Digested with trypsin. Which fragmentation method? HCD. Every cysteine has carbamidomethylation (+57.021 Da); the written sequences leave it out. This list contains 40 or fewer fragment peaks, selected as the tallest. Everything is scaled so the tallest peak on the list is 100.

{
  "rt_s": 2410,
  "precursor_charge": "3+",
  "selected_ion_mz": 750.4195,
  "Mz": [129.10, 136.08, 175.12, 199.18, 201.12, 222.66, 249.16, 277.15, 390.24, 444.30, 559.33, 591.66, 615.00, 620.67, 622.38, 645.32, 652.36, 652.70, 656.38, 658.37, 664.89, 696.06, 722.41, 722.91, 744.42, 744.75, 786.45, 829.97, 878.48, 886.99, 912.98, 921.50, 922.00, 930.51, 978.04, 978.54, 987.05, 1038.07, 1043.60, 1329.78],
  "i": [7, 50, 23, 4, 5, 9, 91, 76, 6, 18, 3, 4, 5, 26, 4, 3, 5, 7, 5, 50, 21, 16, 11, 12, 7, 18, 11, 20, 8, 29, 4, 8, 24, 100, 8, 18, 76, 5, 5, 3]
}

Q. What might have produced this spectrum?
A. YLISNSKDQTIKLWDIRR
Match confidence: high, 99%

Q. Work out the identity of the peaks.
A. 136.08 (Imm-Y), 175.12 (y1), 201.12 (int IS), 222.66 (y3^2), 249.16 (a2), 277.15 (b2), 390.24 (b3), 444.30 (y3), 559.33 (y4), 620.67 (y15^3), 656.38 (y10-NH3^2), 658.37 (y16^3), 664.89 (y10^2), 696.06 (y17^3), 722.41 (y11^2), 722.91 (y11^2 iso1), 744.42 (p-H2O^3), 744.75 (p-NH3^3), 786.45 (y12^2), 829.97 (y13^2), 878.48 (y14-NH3^2), 886.99 (y14^2), 921.50 (y15-H2O^2), 922.00 (y15-NH3^2), 930.51 (y15^2), 978.04 (y16-H2O^2), 978.54 (y16-NH3^2), 987.05 (y16^2), 1038.07 (b17^2), 1043.60 (y17^2)